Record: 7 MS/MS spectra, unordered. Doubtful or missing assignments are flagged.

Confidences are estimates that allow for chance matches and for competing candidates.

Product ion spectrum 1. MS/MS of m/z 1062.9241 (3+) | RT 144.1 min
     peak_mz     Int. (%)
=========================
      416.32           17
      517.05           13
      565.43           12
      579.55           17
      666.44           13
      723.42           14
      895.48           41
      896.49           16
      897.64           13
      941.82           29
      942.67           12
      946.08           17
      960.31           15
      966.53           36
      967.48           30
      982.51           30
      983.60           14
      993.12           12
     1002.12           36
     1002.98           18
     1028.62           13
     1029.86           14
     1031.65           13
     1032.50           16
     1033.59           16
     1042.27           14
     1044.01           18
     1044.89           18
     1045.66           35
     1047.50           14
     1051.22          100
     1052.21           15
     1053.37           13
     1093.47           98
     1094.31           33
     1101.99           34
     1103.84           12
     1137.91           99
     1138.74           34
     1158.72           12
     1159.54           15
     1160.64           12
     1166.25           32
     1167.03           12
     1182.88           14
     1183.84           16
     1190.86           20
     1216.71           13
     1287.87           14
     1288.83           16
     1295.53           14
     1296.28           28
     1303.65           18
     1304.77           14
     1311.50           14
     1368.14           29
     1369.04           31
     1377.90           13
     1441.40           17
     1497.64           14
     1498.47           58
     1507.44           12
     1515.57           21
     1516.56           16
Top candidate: (tmtpro)-NVGESVAAALSPLGIEVDIDVEHGGK(tmtpro) as its M+2 isotope
Posterior probability: 50%
Next best: none of these [50%]
Neutral mass: 3185.750 Da (M+2 peak)
Annotation: y(7) 1045.66, b(25)^2 1368.14, y(15)^2 941.82, b(11) 1303.65, y(5)^2 416.32, b(8) 1032.50, b(11) iso1 1304.77, b(10) 1216.71, y(7)-NH3 1028.62, y(3) 565.43, y(8) 1158.72, y(19)-H2O^2 or b(9) 1103.84

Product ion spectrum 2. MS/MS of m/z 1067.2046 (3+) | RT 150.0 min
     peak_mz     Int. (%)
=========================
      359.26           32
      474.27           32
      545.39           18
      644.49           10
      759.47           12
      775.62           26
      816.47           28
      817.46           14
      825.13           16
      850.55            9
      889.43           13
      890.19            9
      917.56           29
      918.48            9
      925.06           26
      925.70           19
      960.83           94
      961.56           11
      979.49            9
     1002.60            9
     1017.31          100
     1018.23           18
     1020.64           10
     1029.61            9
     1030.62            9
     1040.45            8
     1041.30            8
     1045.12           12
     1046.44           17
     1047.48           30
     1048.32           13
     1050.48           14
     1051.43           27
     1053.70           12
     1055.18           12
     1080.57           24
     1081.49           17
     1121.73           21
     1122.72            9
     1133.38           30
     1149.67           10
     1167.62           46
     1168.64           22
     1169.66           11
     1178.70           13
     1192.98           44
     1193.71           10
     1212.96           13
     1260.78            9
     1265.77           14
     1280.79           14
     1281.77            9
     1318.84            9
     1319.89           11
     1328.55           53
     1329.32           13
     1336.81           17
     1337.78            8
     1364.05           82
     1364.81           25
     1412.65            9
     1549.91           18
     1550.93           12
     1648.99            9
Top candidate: (tmtpro)-MLLGMEAAGSAGGVVEAAISYTGDVADPSR
Posterior probability: 99%
Next best: none found
Share of listed intensity explained: 74% | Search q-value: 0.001 | Species: Homo sapiens | Neutral mass: 3198.592 Da
Annotation: b(19)^2 1017.31, b(18)^2 960.83, b(26)^2 1364.05, b(25)^2 1328.55, y(11) 1167.62, b(22)^2 1192.98, y(4) 474.27, y(3) 359.26, b(21)-H2O^2 1133.38, y(9) 917.56, y(8) 816.47, b(17)^2 925.06, y(10) 1080.57, y(11) iso1 1168.64, b(8) 1121.73, y(5) 545.39, b(14) 1549.91, y(10) iso1 1081.49, b(11) 1336.81, b(15)^2 825.13, y(12) 1280.79, y(8) iso1 817.46, b(10) 1265.77, b(16)^2 889.43, b(9) 1178.70, y(7) 759.47, b(14) iso1 1550.93, b(6)-H2O 961.56, y(6) or b(3)-H2O 644.49, b(11)-H2O 1318.84, b(5) 850.55, b(6) 979.49, y(27)-H2O^2 1260.78, y(21)-H2O^2 1002.60, b(8) iso1 1122.72, y(12) iso1 1281.77, y(9) iso1 918.48, b(15) 1648.99, y(22)^2 1040.45, b(11) iso1 1337.78

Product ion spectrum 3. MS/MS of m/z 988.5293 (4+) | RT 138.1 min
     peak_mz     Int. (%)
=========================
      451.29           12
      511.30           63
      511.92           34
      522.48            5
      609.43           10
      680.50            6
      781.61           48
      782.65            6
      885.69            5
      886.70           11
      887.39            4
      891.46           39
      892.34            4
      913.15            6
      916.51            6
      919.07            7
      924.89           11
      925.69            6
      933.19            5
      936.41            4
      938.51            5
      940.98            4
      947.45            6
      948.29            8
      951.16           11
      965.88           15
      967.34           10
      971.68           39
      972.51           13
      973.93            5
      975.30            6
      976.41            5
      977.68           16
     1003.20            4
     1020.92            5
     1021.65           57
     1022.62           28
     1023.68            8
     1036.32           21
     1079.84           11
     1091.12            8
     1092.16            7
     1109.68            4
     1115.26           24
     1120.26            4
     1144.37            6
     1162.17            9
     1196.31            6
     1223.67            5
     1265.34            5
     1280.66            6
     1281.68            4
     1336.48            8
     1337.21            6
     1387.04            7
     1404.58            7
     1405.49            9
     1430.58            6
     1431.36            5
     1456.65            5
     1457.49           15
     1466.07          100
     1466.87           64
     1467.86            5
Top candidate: (tmtpro)-FSGFGSGAGGK(tmtpro)PLEGLSN(deam)GNNITSAPPFASAK(tmtpro)
Posterior probability: 60%
Next best: (tmtpro)-FSGFGSGAGGK(tmtpro)PLEGLSNGN(deam)NITSAPPFASAK(tmtpro) [15%]; (tmtpro)-FSGFGSGAGGK(tmtpro)PLEGLSNGNN(deam)ITSAPPFASAK(tmtpro) [10%]
The doubt is over which residue is modified.
Species: Homo sapiens | Neutral mass: 3950.088 Da
Annotation (best match): b(25)^2 1466.07, a(2) 511.30, y(7) 1021.65, b(11)^2 781.61, y(7) iso1 1022.62, b(16)^2 1036.32, y(1) 451.29, b(17)^2 1079.84, b(14)^2 951.16, b(13)^2 886.70, y(3) 609.43, b(22)^2 1336.48, b(23)^2 1387.04, b(24)^2 1430.58, y(10) 1280.66, y(4) 680.50, y(2) 522.48, y(16)^2 940.98, y(10) iso1 1281.68, b(6) 887.39

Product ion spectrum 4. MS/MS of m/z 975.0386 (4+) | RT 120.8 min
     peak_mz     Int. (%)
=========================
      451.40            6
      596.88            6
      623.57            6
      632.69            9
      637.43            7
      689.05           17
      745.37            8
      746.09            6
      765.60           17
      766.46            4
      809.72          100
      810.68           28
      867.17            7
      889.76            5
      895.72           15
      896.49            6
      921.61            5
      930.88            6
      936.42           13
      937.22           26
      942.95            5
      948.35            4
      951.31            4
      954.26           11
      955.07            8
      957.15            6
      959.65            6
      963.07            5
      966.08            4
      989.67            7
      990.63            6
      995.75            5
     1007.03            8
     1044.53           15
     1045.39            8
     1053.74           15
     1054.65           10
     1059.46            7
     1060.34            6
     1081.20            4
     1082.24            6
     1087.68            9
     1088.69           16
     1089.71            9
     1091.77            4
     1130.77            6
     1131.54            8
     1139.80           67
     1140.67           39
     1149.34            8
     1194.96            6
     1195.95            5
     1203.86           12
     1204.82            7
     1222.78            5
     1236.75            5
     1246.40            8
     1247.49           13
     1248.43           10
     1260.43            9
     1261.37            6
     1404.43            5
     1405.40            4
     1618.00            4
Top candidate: (tmtpro)-TTVYQGHTALLQC(cam)EAQGDPK(tmtpro)PLIQWK(tmtpro) as its M+2 isotope
Posterior probability: 90%
Next best: none found
Share of listed intensity explained: 55% | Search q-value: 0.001 | Species: Homo sapiens | Neutral mass: 3896.125 Da (M+2 peak)
Annotation: b(12)^2 or y(8)^2 809.72, y(14)^2 or b(18)^2 1139.80, b(10)^2 689.05, y(3) 765.60, y(6) 1088.69, b(16)^2 1053.74, y(10)^2 895.72, b(23)^3 or b(16)-H2O^2 1044.53, b(6)-H2O or b(20)^3 936.42, y(15)^2 1203.86, b(14)^2 954.26, b(9)^2 632.69, y(6) iso1 1089.71, y(16)^2 1260.43, b(25)^3 1149.34, b(15)^2 989.67, y(2) 637.43, y(9)^2 867.17, b(17)^2 1082.24, y(1) 451.40, y(11)^2 959.65, b(8)^2 596.88, b(13)^2 889.76, b(20)^2 1404.43, y(3) iso1 766.46

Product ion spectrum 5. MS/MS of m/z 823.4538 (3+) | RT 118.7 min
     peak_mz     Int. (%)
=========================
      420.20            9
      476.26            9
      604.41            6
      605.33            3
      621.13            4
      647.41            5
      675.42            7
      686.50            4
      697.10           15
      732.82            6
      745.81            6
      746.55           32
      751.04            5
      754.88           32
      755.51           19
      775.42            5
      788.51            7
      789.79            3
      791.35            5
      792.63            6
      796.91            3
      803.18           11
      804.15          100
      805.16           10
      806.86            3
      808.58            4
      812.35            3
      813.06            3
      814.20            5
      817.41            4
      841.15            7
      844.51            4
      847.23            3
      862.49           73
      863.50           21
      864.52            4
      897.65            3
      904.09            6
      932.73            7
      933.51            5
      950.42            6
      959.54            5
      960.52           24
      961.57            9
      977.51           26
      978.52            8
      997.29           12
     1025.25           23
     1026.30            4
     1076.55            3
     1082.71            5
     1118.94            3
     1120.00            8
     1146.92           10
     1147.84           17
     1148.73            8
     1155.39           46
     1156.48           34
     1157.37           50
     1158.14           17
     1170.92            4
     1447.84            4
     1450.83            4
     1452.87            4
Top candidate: (tmtpro)-DLAALGDK(tmtpro)VN(deam)SLGETAER
Posterior probability: 99%
Next best: none found
Share of listed intensity explained: 58% | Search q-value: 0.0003 | Species: Homo sapiens | Neutral mass: 2467.340 Da
Annotation: b(10)^2 804.15, y(8) 862.49, b(9)^2 746.55, y(11)^2 754.88, y(9) 977.51, b(7) 960.52, y(17)^2 1025.25, y(8) iso1 863.50, b(17)^2 1147.84, b(8)^2 697.10, b(14)^2 997.29, b(1) 420.20, b(7) iso1 961.57, y(4) 476.26, y(9) iso1 978.52, b(5) 788.51, b(4) 675.42, y(13)^2 841.15, b(12)^2 904.09, b(3) 604.41, y(7) 775.42, a(4) 647.41, y(8)-H2O 844.51, y(10) 1076.55, y(14)^2 897.65, y(12)^2 812.35

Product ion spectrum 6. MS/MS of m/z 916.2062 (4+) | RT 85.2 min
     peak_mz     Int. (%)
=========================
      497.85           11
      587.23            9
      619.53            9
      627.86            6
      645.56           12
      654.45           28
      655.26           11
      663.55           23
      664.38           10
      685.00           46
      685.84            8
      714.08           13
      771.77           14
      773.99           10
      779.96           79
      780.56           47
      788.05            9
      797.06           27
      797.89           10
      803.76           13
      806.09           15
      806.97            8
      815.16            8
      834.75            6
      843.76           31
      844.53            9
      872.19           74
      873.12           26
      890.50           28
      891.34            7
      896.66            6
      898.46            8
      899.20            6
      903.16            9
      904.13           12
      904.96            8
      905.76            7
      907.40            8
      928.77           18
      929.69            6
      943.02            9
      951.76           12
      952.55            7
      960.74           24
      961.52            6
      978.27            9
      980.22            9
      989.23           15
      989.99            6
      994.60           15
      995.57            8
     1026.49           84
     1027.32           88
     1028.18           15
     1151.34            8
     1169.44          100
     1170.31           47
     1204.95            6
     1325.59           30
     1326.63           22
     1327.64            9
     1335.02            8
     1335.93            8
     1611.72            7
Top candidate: SHMSGSPGPGGSNTAPSTPVIGGSDK(tmtpro)PGMEEK(tmtpro)
Posterior probability: 90%
Next best: none found
Share of listed intensity explained: 51% | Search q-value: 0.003 | Species: Homo sapiens | Neutral mass: 3660.796 Da
Annotation: y(17)^2 1169.44, y(17)^3 779.96, y(11)^2 872.19, y(10)^2 843.76, b(15) 1325.59, b(26)^3 890.50, b(18)-H2O^2 797.06, b(21)^2 960.74, b(15)^2 663.55, b(15) iso1 1326.63, y(12)^2 928.77, b(18)^2 806.09, y(6) 994.60, b(22)^2 989.23, y(8)^2 771.77, y(18)^3 803.76, y(7)^2 714.08, b(20)^2 904.13, y(6)^2 497.85, b(6) 587.23, y(13)^2 978.27, b(22)-H2O^2 980.22, y(6) iso1 995.57, y(9)^2 815.16, b(26)^2 1335.02, y(9)-NH3 1611.72, b(14)^2 627.86, y(18)^2 1204.95

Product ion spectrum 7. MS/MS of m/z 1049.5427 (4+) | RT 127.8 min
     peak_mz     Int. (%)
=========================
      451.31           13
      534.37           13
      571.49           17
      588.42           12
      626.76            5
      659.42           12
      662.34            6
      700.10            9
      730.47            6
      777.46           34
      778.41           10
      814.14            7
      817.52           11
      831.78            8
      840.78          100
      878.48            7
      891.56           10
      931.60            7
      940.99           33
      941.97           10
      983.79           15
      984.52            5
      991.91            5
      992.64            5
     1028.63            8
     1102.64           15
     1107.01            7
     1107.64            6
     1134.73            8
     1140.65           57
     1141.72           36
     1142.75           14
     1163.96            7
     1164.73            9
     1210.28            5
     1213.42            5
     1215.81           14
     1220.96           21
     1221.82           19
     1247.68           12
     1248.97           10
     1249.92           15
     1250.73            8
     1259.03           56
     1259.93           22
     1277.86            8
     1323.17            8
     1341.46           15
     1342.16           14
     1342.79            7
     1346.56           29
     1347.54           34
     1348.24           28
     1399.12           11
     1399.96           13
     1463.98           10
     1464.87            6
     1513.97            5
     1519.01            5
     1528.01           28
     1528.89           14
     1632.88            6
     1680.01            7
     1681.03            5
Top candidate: (tmtpro)-NDQN(deam)NC(cam)PVK(tmtpro)PC(cam)YLNILEDEQPLNSAAHK(tmtpro)
Posterior probability: 70%
Next best: (tmtpro)-NDQNN(deam)C(cam)PVK(tmtpro)PC(cam)YLNILEDEQPLNSAAHK(tmtpro) [15%]; (tmtpro)-NDQ(deam)NNC(cam)PVK(tmtpro)PC(cam)YLNILEDEQPLNSAAHK(tmtpro) [5%]
The doubt is over which residue is modified.
Species: Homo sapiens | Neutral mass: 4194.142 Da
Annotation (best match): b(9)^2 840.78, y(24)^3 1140.65, y(19)^2 1259.03, b(4) 777.46, b(20)^2 1528.01, b(15)^2 1220.96, y(8)^2 or y(2)-NH3 571.49, y(23)^3 1102.64, y(19)-H2O^2 1249.92, y(20)^3 or y(15)-NH3^2 983.79, b(17)^2 1342.16, y(1) 451.31, b(2) 534.37, y(2) 588.42, b(8) 1247.68, y(3) 659.42, y(5) 817.52, b(18)^2 or y(10) 1399.12, b(5) 891.56, b(19)^2 1463.98, b(4) iso1 778.41, y(10)^2 700.10, y(13)^2 878.48, b(9) 1680.01, b(13)^2 1107.01, y(6) 931.60, y(4) 730.47, b(22)^2 1632.88, b(3) 662.34, y(15)^2 991.91, b(9) iso1 1681.03, y(18)^2 1210.28, y(11) 1513.97, b(20)-H2O^2 1519.01

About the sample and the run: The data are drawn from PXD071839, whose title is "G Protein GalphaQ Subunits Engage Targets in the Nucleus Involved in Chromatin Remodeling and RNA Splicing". The biological source of the sample is Homo sapiens. Experimental condition: strain: HEK293A; material: cells; extract: streptavidin pulldown of biotinylated proteins; multiplexed conditions: Galphaq(Q209L)-TurboID, Galphaq(wild type)-TurboID, TurboID-CaaX control. Digestion: trypsin. Fragmentation by CID; spectra measured on Orbitrap Fusion. MS2 resolution: low (0.5 m/z tolerance).